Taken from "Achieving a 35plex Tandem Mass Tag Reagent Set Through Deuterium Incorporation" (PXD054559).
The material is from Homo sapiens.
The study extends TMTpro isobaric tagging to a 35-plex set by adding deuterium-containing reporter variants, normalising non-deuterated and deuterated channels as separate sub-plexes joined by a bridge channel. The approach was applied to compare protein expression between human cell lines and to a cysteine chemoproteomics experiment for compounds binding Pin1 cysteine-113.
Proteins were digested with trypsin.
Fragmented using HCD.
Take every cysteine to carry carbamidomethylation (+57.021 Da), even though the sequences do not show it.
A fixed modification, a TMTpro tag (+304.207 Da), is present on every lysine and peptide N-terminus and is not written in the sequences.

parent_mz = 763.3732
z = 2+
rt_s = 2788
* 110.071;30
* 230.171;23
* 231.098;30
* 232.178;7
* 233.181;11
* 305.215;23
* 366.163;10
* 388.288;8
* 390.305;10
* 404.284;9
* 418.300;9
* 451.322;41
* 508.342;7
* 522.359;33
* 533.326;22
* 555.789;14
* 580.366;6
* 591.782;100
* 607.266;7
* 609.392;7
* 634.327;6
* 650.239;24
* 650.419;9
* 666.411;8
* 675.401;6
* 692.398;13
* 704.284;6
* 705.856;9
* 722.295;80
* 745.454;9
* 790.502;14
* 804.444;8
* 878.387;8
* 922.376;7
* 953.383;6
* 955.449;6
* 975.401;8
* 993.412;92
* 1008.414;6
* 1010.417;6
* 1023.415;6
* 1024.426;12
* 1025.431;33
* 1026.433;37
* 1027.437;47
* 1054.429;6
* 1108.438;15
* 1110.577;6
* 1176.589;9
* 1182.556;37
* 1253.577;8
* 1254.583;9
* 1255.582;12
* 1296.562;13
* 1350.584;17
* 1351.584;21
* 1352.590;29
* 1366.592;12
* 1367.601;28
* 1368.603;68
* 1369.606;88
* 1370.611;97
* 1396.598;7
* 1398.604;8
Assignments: 231.098 is y2, 305.215 is whole tag, 390.305 is a1, 418.300 is b1, 533.326 is b2, 675.401 is b4, 704.284 is y7-H2O, 722.295 is y7, 804.444 is b5, 922.376 is y9, 975.401 is y10-H2O, 993.412 is y10, 1108.438 is y11, 1182.556 is b9
ID: IDAAEGPSDIPD + a sodium ion in place of a proton (+21.982 Da) (site open) (good, 90%)
Source protein: Cyclin-dependent kinase inhibitor 2A (CDKN2A, P42771)
Position in protein: 145-156
Species: Homo sapiens